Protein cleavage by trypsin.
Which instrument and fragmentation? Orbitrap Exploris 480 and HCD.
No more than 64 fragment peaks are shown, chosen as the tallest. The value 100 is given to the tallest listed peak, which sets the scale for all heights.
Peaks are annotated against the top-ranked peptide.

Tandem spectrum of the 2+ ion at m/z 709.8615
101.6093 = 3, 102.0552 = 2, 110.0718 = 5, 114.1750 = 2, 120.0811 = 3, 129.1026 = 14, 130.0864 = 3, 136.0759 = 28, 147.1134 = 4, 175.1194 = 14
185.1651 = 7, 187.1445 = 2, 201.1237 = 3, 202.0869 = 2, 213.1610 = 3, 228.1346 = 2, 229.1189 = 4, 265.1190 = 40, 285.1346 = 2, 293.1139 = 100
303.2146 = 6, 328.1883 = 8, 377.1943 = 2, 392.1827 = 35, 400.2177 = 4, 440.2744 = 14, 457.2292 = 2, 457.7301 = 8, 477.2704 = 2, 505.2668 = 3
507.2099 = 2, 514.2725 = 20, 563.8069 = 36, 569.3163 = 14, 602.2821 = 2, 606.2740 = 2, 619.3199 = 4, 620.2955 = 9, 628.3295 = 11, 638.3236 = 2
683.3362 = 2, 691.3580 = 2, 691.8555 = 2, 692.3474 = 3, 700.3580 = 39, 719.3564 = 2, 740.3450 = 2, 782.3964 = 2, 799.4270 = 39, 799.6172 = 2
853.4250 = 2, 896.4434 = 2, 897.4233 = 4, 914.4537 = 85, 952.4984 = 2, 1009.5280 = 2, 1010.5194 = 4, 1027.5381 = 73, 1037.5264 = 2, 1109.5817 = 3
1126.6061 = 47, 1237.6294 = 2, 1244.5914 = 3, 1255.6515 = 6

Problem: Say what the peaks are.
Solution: imm E (102.0552) | imm H (110.0718) | imm Y (136.0759) | y1 (175.1194) | internal VL-CO (185.1651) | internal EV-CO (201.1237) | internal VL (213.1610) | internal EV (229.1189) | a2 (265.1190) | b2 (293.1139) | y2 (303.2146) | internal VLD (328.1883) | b3 (392.1827) | y6^2+ (400.2177) | y3 (440.2744) | internal EVLD (457.2292) | y7^2+ (457.7301) | a4 (477.2704) | b4 (505.2668) | y8^2+ (514.2725) | y9^2+ (563.8069) | y4 (569.3163) | b5-H2O (602.2821) | y10-H2O^2+ (619.3199) | b5 (620.2955) | y10^2+ (628.3295) | y5-NH3 (683.3362) | y5 (700.3580) | b6 (719.3564) | y6-NH3 (782.3964) | y6 (799.4270) | y7-H2O (896.4434) | y7-NH3 (897.4233) | y7 (914.4537) | y8-H2O (1009.5280) | y8-NH3 (1010.5194) | y8 (1027.5381) | y9-NH3 (1109.5817) | y9 (1126.6061) | y10-H2O (1237.6294) | b10 (1244.5914) | y10 (1255.6515)

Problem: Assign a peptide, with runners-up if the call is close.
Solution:
#1 YEVLDVMEHKR [firm, 99%]

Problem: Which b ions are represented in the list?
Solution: b2, b3, b4, b5, b6 and b10.